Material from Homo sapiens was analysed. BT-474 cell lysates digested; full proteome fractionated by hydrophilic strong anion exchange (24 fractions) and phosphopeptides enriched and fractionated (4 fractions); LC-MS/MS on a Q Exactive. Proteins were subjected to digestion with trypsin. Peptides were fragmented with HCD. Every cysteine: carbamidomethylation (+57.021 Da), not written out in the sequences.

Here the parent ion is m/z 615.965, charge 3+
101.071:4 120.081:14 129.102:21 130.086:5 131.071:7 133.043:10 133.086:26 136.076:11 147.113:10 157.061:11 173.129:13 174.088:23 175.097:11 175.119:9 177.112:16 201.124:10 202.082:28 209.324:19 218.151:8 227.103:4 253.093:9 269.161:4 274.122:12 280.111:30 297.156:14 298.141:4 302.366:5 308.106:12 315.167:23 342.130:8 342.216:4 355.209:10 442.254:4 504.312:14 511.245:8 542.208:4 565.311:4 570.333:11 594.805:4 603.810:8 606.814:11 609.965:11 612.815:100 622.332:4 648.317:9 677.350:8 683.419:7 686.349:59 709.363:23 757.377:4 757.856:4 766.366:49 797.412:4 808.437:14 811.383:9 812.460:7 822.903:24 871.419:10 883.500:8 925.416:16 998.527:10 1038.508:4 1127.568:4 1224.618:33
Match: NSLCFPEDAEISKHAK
Posterior probability: 99%
Alternative assignments: n/a
PTMs: only the fixed ones
Formula: C79H124N22O27S
Theoretical neutral mass: 1844.8727 Da
Explained intensity: 69%
Organism: Homo sapiens
Order taken from the database: N1-S2, S12-K13
Marked peaks:
F immonium	120.081
y(1)-H2O	129.102
y(1)-NH3	130.086
C(cam) immonium	133.043
y(1)	147.113
a(2)	174.088
y(2)-NH3	201.124
b(2)	202.082
y(2)	218.151
PE internal	227.103
LC internal	274.122
CF-CO internal	280.111
b(3)-H2O	297.156
b(3)-NH3	298.141
CF internal	308.106
b(3)	315.167
PED internal	342.130
y(6)++	342.216
y(3)	355.209
y(8)++	442.254
y(13)+++	511.245
PEDAE internal	542.208
y(5)	570.333
y(11)-H2O++	603.810
parent-H2O+++	609.965
y(11)++	612.815
y(12)-H2O++	677.350
y(6)	683.419
y(12)++	686.349
y(13)-NH3++	757.856
y(13)++	766.366
y(7)	812.460
y(14)++	822.903
y(8)	883.500
y(9)	998.527
y(10)	1127.568
y(11)	1224.618